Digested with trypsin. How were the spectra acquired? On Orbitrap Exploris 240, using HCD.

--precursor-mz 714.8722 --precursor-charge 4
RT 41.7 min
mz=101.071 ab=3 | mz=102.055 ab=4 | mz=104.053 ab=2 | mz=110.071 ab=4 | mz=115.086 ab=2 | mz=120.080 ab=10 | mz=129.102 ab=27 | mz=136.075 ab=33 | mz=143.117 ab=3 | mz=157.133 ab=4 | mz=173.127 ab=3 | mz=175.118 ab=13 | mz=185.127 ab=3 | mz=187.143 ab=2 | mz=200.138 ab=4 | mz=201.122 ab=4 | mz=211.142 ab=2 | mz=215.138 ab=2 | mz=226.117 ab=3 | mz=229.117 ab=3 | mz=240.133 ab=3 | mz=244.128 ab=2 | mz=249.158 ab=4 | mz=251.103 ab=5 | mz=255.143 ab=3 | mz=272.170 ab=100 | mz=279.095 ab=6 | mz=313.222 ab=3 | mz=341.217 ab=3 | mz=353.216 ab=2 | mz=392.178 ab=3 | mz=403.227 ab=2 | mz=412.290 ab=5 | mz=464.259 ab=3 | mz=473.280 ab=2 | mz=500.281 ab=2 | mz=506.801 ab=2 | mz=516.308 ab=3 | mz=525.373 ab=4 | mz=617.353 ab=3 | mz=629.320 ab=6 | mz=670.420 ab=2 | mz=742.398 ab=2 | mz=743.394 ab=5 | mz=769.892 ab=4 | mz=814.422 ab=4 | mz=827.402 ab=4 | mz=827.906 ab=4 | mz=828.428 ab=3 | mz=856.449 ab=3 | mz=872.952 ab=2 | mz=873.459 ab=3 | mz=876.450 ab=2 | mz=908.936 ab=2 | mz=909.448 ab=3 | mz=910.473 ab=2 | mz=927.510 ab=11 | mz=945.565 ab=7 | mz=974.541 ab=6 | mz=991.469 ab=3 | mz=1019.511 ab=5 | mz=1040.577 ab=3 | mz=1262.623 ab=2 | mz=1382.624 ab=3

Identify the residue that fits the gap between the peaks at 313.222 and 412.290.
It works out to 99.068, which fits valine (V) (residue mass 99.068).

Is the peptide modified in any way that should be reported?
No, nothing to report.

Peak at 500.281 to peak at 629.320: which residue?
The spacing comes out at 129.039. That corresponds to glutamate (E), residue mass 129.043.

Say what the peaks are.
175.118 = y1 +R, 272.170 = y2 +P, 500.281 = y4 +LD, 629.320 = y5 +E, 742.398 = y6 +I, 856.449 = y7 +N, 1019.511 = y8 +Y, 1262.623 = y10 +DK, 769.892 = y12 2+ +YI, 827.402 = y13 2+ +D, 908.936 = y14 2+ +Y, 185.127 = b2 +IA, 313.222 = b3 +K, 412.290 = b4 +V, 525.373 = b5 +L, 927.510 = b9, 464.259 = b9 2+, 255.143 = y2-NH3, 157.133 = a2, 200.138 = internal AK, 201.122 = internal DL-CO, 229.117 = internal DL, 244.128 = internal DK, 251.103 = internal YD-CO, 279.095 = internal YD, 392.178 = internal DLY, 102.055 = imm(E), 136.075 = imm(Y), 827.906 = y13 2+ 13C

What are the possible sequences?
1. IAKVLGTEDLYDYIDKYNIELDPR | 0.99

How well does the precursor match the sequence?
The calculated m/z comes out at 714.8721, for an error of +0.1 ppm.

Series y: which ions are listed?
y1, y2, y4, y5, y6, y7, y8, y10, y12, y13 and y14.